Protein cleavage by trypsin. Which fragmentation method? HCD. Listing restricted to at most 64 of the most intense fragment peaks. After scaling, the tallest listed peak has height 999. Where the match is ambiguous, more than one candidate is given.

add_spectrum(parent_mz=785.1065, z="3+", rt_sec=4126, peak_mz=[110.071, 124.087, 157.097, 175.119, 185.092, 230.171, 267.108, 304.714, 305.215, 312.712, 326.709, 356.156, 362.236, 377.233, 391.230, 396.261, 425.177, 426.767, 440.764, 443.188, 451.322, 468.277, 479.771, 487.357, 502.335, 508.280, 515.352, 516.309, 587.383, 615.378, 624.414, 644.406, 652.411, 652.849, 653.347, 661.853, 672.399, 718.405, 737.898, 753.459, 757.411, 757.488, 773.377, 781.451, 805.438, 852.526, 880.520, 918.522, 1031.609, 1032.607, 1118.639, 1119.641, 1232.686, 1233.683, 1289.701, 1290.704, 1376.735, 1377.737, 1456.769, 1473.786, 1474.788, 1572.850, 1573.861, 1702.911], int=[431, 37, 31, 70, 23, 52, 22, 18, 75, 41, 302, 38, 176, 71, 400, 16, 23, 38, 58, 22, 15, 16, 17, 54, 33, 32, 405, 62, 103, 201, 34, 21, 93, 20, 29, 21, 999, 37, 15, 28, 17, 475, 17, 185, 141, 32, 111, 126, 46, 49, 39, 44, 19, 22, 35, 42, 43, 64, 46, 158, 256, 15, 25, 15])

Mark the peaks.
y1+: 175.119
y4+: 502.335
y6+: 718.405
y7+: 805.438
y8+: 918.522
y9+: 1031.609
y9++: 516.309
y10+: 1118.639
y11+: 1232.686
y12+: 1289.701
y13+: 1376.735
y14+: 1473.786
y15+: 1572.850
b2+: 515.352
b3+: 652.411
b3++: 326.709
b4+: 781.451
b4++: 391.230
b5+: 880.520
b5++: 440.764
b10++: 661.853
y14-NH3+: 1456.769
b10-H2O++: 652.849
b10-NH3++: 653.347
a2+: 487.357
a3+: 624.414
a4+: 753.459
a5+: 852.526
internal PS-CO: 157.097
internal PS: 185.092
internal HE: 267.108
internal PSGN: 356.156
internal PSGNS: 443.188
imm(H): 110.071
intact tag: 305.215
y9+ isotope: 1032.607
y10+ isotope: 1119.641
y11+ isotope: 1233.683
y12+ isotope: 1290.704
y13+ isotope: 1377.737
y14+ isotope: 1474.788
y15+ isotope: 1573.861

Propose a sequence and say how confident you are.
(tmtpro)-PLHEVPSGNSLLSSETILR
P(correct): 0.99
Runners-up: -

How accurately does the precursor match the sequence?
Theory gives m/z 785.1064; the error is then +0.1 ppm.

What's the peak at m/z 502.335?
At m/z 502.335 the ion is y4+, which denotes the last 4 residues (TILR), charge 1+.

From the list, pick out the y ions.
y1, y4, y6, y7, y8, y9, y10, y11, y12, y13, y14 and y15.

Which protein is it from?
SH3 domain-containing kinase-binding protein 1 (SH3KBP1, Q96B97), residues 73 to 91.